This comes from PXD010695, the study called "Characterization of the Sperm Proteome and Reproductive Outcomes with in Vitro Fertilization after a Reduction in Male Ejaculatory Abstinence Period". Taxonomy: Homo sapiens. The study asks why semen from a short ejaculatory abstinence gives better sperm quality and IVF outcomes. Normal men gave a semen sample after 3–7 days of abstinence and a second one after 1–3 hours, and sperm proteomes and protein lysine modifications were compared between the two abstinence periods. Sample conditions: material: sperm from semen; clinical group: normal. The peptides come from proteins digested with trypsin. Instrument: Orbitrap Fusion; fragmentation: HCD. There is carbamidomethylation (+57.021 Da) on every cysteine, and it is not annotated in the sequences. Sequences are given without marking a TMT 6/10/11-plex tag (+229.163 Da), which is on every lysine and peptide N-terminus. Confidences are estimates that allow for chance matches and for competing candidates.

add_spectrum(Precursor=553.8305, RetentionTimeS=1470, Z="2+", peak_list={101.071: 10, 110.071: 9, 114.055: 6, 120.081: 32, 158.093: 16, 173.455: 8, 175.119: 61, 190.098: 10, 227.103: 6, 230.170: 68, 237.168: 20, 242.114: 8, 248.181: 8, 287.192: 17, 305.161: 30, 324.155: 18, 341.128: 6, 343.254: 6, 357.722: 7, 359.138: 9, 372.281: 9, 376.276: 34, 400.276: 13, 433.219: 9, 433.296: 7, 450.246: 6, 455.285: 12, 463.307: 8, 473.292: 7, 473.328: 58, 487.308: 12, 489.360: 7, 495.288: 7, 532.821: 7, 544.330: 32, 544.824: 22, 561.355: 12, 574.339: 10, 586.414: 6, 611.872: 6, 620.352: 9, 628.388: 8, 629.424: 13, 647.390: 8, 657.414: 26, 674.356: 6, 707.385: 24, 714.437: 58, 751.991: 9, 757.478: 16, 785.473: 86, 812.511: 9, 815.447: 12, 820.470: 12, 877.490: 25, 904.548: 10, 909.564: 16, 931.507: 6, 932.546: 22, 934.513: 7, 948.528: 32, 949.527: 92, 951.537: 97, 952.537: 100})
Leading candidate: GLSGIGAFR (prob. 99%)
Matched intensity: 45%; Bond coverage: 8 of 8; Protein match: Disintegrin and metalloproteinase domain-containing protein 29 (ADAM29, Q9UKF5); Position in protein: 296-304; Organism: Homo sapiens; Neutral mass: 1105.646 Da; Stretches of unproven order: none
Ions assigned: 120.08 = imm F | 158.09 = y1-NH3 | 175.12 = y1 | 230.17 = tag ion | 287.19 = b1 | 305.16 = y2-NH3 | 372.28 = a2 | 400.28 = b2 | 433.22 = y4-NH3 | 450.25 = y4 | 487.31 = b3 | 544.33 = b4 | 544.82 = prec-H2O++ | 620.35 = y6 | 629.42 = a5 | 657.41 = b5 | 707.39 = y7 | 714.44 = b6 | 757.48 = a7 | 785.47 = b7 | 820.47 = y8 | 904.55 = a8 | 932.55 = b8